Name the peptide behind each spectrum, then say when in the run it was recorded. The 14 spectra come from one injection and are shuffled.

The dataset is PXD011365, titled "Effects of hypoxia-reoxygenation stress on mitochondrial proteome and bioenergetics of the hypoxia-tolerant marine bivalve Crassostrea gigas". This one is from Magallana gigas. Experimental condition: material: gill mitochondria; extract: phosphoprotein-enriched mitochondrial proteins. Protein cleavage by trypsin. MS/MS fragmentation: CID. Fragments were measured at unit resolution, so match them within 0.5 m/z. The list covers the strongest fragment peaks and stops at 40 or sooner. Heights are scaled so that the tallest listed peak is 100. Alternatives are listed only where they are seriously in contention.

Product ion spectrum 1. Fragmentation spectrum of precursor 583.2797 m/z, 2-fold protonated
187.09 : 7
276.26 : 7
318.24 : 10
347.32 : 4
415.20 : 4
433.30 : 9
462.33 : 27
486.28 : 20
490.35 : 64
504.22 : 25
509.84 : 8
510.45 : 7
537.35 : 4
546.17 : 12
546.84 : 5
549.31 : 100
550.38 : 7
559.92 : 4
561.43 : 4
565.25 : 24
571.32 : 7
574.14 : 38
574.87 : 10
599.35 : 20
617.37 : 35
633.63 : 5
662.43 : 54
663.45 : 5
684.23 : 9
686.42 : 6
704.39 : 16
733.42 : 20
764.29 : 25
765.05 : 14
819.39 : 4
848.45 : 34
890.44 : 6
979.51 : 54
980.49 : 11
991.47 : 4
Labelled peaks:
- y2 +TR, 276.26
- y3 +A, 347.32
- y4 +D, 462.33
- y5 +S, 549.31
- y6 +I, 662.43
- y7 +A, 733.42
- y8 +D, 848.45
- y9 +M, 979.51
- y9^2, 490.35
- b2 +SV, 187.09
- b3 +M, 318.24
- b4 +D, 433.30
- b5 +A, 504.22
- b6 +I, 617.37
- b7 +S, 704.39
- b8 +D, 819.39
- b9 +A, 890.44
- b10 +T, 991.47
- b4-18, 415.20
- b5-18, 486.28
- b6-18, 599.35
- b7-18, 686.42
- precursor-18^2, 574.14
- y5 iso1, 550.38
- y6 iso1, 663.45
- y9 iso1, 980.49
Peptide matches:
1. SVMDAISDATR: 99%
RT: 93.8 min

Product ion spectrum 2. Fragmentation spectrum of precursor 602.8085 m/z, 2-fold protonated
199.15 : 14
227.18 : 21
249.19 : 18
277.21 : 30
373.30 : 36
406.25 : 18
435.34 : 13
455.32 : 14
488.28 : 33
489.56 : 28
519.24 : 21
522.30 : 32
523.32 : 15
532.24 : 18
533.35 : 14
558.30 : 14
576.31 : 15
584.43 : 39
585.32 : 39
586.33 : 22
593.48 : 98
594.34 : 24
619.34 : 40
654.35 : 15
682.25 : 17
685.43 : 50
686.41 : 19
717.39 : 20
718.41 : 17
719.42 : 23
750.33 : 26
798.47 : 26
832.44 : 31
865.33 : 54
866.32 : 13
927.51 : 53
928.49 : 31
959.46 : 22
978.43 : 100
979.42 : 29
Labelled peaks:
- y3 +PTR, 373.30
- y4 +D, 488.28
- y5 +M, 619.34
- y6 +M, 750.33
- y7 +D, 865.33
- y8 +L, 978.43
- b2 +IL, 227.18
- b4 +LD, 455.32
- b6 +MM, 717.39
- b7 +D, 832.44
- a2, 199.15
- a5, 558.30
- precursor-18^2, 593.48
- y7 iso1, 866.32
- y8 iso1, 979.42
Peptide matches:
1. ILLDMMDPTR: 99%
RT: 115.6 min

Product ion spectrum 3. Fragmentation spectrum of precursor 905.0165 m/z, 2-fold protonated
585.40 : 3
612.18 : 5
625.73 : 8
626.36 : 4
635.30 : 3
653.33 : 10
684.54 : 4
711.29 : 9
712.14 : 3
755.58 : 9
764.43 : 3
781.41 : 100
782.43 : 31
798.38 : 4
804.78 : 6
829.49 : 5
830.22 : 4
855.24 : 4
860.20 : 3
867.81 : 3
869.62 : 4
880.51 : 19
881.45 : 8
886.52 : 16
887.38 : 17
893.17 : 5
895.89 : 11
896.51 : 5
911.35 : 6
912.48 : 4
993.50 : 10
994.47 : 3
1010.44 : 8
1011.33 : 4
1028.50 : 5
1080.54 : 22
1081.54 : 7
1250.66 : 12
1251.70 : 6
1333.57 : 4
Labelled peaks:
- y5, 585.40
- y7 +PV, 781.41
- y8 +V, 880.51
- y9 +L, 993.50
- y10 +S, 1080.54
- y12 +GL, 1250.66
- y12^2, 625.73
- y15^2 +SGD, 755.58
- b11, 1028.50
- y7-17, 764.43
- b8-18, 711.29
- b9-18, 798.38
- b10-18, 911.35
- b11-18, 1010.44
- precursor-18^2, 895.89
- b8-18 iso1, 712.14
- y7 iso1, 782.43
- y8 iso1, 881.45
- b10-18 iso1, 912.48
- y9 iso1, 994.47
- b11-18 iso1, 1011.33
- y10 iso1, 1081.54
- y12 iso1, 1251.70
Peptide matches:
1. VTVSGDGLSLVPVNRPAK: 99%
RT: 77.6 min

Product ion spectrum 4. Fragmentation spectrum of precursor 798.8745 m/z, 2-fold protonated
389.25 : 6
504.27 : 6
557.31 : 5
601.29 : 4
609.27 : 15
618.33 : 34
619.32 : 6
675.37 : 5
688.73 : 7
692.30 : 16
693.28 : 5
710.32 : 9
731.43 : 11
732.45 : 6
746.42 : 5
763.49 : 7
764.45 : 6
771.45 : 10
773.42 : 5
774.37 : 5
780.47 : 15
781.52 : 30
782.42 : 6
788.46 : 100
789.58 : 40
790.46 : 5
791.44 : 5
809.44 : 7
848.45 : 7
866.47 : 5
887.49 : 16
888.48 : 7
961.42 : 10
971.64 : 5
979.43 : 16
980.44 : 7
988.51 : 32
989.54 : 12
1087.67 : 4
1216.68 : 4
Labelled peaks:
- y4, 504.27
- y5 +N, 618.33
- y6 +I, 731.43
- y7 +G, 788.46
- y8 +V, 887.49
- y9 +T, 988.51
- y10 +V, 1087.67
- y11 +E, 1216.68
- b5, 609.27
- b6 +T, 710.32
- b7 +V, 809.44
- b8 +G, 866.47
- b9 +I, 979.43
- y5-17, 601.29
- y7-17, 771.45
- b6-18, 692.30
- b7-18, 791.44
- b8-18, 848.45
- b9-18, 961.42
- y5 iso1, 619.32
- y6 iso1, 732.45
- y7 iso1, 789.58
- y8 iso1, 888.48
- b9 iso1, 980.44
- y9 iso1, 989.54
Peptide matches:
1. GYC[Carbamidomethyl]EVTVGINNSQR: 99%
RT: 60.3 min

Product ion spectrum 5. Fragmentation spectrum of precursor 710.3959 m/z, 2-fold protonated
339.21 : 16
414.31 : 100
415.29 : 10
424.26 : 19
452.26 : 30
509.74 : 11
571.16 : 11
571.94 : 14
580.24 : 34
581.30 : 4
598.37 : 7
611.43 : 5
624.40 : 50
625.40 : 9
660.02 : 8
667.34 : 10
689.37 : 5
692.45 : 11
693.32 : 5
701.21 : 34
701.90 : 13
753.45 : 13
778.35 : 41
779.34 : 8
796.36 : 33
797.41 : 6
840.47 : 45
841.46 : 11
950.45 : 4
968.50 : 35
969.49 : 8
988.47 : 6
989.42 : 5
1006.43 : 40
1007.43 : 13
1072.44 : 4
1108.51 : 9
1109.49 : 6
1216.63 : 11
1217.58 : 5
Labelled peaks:
- y4, 414.31
- y6 +PI, 624.40
- y7 +E, 753.45
- y8 +S, 840.47
- y9 +Q, 968.50
- y11^2 +NI, 598.37
- b3 +[Gln->pyro-Glu]-QLN, 339.21
- b4 +I, 452.26
- b5 +Q, 580.24
- b6 +S, 667.34
- b7 +E, 796.36
- b9 +PI, 1006.43
- b11 +PL, 1216.63
- y9-18, 950.45
- b7-18, 778.35
- b9-18, 988.47
- a4, 424.26
- precursor-18^2, 701.21
- y4 iso1, 415.29
- b5 iso1, 581.30
- y6 iso1, 625.40
- b7 iso1, 797.41
- y8 iso1, 841.46
- y9 iso1, 969.49
- b9 iso1, 1007.43
- b11 iso1, 1217.58
Peptide matches:
1. [Gln->pyro-Glu]-QLNIQSEPIPLGK: 99%
RT: 113.7 min

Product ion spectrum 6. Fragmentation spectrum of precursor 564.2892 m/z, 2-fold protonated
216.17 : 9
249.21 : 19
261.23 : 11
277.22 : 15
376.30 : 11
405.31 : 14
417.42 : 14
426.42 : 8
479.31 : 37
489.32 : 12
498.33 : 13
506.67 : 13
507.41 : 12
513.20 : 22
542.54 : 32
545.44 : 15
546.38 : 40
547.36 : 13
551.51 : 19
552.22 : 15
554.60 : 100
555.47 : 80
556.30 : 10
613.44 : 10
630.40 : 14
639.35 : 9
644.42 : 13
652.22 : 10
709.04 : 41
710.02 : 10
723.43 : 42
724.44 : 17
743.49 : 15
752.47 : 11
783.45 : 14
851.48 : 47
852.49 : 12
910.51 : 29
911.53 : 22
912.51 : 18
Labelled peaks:
- y2 +NK, 261.23
- y3 +D, 376.30
- y4 +L, 489.32
- y6 +YA, 723.43
- y7 +Q, 851.48
- y7^2, 426.42
- b2 +YL, 277.22
- b3 +Q, 405.31
- b5 +YA, 639.35
- b6 +L, 752.47
- a2, 249.21
- y6 iso1, 724.44
- y7 iso1, 852.49
Peptide matches:
1. YLQYALDNK: 99%
RT: 61.8 min

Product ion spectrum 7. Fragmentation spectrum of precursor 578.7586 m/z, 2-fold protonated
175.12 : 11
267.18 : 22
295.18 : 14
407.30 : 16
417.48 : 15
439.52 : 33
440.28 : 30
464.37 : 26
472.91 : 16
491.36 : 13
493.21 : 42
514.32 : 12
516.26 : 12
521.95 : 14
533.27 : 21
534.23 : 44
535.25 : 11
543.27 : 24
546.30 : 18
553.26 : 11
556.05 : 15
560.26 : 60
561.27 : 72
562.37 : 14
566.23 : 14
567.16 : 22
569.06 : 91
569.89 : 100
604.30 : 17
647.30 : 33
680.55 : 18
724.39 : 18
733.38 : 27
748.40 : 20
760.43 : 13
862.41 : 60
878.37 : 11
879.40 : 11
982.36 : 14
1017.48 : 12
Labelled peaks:
- y1 +R, 175.12
- y4 +QMV, 533.27
- y5 +A, 604.30
- y6 +E, 733.38
- y7 +E, 862.41
- b2 +MY, 295.18
- b4 +EE, 553.26
- b8, 982.36
- y4-17, 516.26
- a2 or y4^2, 267.18
- precursor-18^2, 569.89
Peptide matches:
1. MYEEAQMVR: 99%
RT: 50.4 min

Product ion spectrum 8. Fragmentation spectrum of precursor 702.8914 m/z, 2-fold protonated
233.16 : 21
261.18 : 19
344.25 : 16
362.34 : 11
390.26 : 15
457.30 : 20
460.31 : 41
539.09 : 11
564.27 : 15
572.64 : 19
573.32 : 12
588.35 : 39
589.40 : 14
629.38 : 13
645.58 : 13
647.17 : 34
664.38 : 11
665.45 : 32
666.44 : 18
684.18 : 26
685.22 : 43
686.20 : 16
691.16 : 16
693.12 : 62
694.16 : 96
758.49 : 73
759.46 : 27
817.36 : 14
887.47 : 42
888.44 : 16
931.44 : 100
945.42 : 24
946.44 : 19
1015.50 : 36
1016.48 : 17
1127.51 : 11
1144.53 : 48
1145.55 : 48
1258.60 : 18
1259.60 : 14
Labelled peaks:
- y4, 460.31
- y5 +Q, 588.35
- y7 +GL, 758.49
- y8 +E, 887.47
- y9 +Q, 1015.50
- y10 +E, 1144.53
- b2 +FI, 261.18
- b3 +E, 390.26
- b5 +QE, 647.17
- b7 +GL, 817.36
- b8 +Q, 945.42
- b10 +SL, 1145.55
- b11 +L, 1258.60
- a2, 233.16
- y11^2 or b5-18, 629.38
- b10-18 or y10-17, 1127.51
- precursor-18^2, 694.16
- y5 iso1, 589.40
- y7 iso1, 759.46
- y8 iso1, 888.44
- b8 iso1, 946.44
- y9 iso1, 1016.48
- b11 iso1, 1259.60
Peptide matches:
1. FIEQEGLQSLLK: 99%
RT: 109.3 min

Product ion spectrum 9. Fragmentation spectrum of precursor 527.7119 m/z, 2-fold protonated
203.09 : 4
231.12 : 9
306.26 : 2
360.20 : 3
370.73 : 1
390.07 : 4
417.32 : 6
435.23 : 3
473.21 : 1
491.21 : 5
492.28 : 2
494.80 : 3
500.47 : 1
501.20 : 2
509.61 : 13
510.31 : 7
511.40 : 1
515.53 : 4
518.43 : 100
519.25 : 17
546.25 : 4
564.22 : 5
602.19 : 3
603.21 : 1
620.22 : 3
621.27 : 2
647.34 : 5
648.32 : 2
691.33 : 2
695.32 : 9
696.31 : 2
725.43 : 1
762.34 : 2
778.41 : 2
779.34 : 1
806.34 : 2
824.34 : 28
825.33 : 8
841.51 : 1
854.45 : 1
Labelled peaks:
- y3 +EMR, 435.23
- y4 +E, 564.22
- y5 +M, 695.32
- y6 +E, 824.34
- b2 +TE, 231.12
- b3 +E, 360.20
- b4 +M, 491.21
- b5 +E, 620.22
- y3-18, 417.32
- y4-18, 546.25
- b5-18, 602.19
- a2, 203.09
- precursor-18^2, 518.43
- b4 iso1, 492.28
- b5-18 iso1, 603.21
- y5 iso1, 696.31
- y6 iso1, 825.33
Peptide matches:
1. TEEMEEMR: 99%
RT: 33.7 min

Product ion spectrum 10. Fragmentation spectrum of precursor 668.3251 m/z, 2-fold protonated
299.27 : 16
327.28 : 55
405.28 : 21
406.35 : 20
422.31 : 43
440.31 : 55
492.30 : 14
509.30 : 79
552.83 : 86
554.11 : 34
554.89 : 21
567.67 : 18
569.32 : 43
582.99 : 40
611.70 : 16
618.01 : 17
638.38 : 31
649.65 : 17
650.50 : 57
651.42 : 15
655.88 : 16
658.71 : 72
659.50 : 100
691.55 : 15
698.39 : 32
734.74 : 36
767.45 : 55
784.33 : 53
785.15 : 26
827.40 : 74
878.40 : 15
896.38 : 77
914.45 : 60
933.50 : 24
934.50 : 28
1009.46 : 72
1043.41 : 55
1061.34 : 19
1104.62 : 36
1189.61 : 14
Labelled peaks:
- y3 +FQK, 422.31
- y4 +S, 509.30
- y5 +E, 638.38
- y6 +E, 767.45
- y7 +E, 896.38
- y8 +L, 1009.46
- y10^2 +NV, 611.70
- b3 +[Acetyl]-ANV, 327.28
- b4 +L, 440.31
- b5 +E, 569.32
- b6 +E, 698.39
- b7 +E, 827.40
- b8 +S, 914.45
- b10 +FQ, 1189.61
- y3-17, 405.28
- y4-17, 492.30
- y7-18, 878.40
- a3, 299.27
- precursor-18^2, 659.50
Peptide matches:
1. [Acetyl]-ANVLEEESFQK: 99%
RT: 100.3 min

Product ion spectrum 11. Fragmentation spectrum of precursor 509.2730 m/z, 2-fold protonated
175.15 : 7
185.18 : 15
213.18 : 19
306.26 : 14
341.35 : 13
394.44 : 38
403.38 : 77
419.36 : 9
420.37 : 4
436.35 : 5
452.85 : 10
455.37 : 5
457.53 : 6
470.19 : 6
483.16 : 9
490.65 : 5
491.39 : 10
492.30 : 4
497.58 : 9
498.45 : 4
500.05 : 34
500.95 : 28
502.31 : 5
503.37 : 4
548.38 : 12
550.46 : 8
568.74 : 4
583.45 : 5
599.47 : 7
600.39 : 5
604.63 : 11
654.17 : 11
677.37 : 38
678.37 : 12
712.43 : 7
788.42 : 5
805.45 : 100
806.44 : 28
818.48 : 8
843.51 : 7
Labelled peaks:
- y1 +R, 175.15
- y2 +M, 306.26
- y3 +L, 419.36
- y4 +E, 548.38
- y5 +E, 677.37
- y6 +Q, 805.45
- y6^2, 403.38
- y7^2 +V, 452.85
- b2 +LV, 213.18
- b3 +Q, 341.35
- b4 +E, 470.19
- b5 +E, 599.47
- b6 +L, 712.43
- b7 +M, 843.51
- y6-17, 788.42
- y6-18^2, 394.44
- a2, 185.18
- precursor-18^2, 500.05
- y5 iso1, 678.37
- y6 iso1, 806.44
Peptide matches:
1. LVQEELMR: 99%
RT: 56.5 min

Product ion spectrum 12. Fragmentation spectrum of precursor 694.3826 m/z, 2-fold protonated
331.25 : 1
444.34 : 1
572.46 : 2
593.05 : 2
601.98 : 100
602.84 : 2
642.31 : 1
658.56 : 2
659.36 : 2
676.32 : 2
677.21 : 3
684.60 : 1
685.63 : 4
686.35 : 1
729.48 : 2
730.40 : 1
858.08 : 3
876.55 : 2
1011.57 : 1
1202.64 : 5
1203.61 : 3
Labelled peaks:
- y3 +LAK, 331.25
- y4 +L, 444.34
- y6 +TL, 658.56
- y7 +A, 729.48
- y8 +F, 876.55
- y11 +PND, 1202.64
- y11^2, 601.98
- y11-18^2, 593.05
- b6-17, 642.31
- precursor-18^2, 685.63
- y11 iso1, 1203.61
Peptide matches:
1. ANPNDFATLLLAK: 99%
RT: 126.4 min

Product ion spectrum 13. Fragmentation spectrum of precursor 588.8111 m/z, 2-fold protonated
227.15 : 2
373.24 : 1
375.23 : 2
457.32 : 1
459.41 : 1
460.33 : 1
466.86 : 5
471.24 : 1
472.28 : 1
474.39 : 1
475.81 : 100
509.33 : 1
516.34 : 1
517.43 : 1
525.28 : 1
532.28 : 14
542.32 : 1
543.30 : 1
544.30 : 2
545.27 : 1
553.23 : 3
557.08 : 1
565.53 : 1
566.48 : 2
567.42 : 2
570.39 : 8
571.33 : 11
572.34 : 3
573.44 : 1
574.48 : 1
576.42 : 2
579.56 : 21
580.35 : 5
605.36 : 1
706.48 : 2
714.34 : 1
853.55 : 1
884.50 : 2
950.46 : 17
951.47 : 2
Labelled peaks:
- y6, 706.48
- y8 +PF, 950.46
- y8^2, 475.81
- y9^2 +L, 532.28
- b2 +[Acetyl]-AL, 227.15
- y8-18^2, 466.86
- precursor-18^2, 579.56
- y8 iso1, 951.47
Peptide matches:
1. [Acetyl]-ALPFTEDTIK: 99%
RT: 118.9 min

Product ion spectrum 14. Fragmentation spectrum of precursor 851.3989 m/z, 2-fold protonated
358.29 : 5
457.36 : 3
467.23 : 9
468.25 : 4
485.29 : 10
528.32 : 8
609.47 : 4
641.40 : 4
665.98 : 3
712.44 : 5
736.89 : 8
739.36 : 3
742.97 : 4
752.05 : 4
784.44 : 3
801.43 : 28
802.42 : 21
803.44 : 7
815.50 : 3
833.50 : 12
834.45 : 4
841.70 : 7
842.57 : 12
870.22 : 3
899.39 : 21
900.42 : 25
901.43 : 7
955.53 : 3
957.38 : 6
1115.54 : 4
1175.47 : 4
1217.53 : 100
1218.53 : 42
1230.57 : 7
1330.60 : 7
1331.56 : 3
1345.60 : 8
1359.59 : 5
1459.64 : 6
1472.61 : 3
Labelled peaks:
- y6, 739.36
- y7 +M, 870.22
- y8 +S, 957.38
- y10 +PY, 1217.53
- y10^2, 609.47
- y11 +L, 1330.60
- y11^2, 665.98
- y13^2 +TA, 752.05
- b5, 485.29
- b5-18, 467.23
- b8-17, 815.50
- a5, 457.36
- precursor-18^2, 842.57
- y10 iso1, 1218.53
- y11 iso1, 1331.56
Peptide matches:
1. AQTALPYSMNSEFSR: 99%
RT: 87.3 min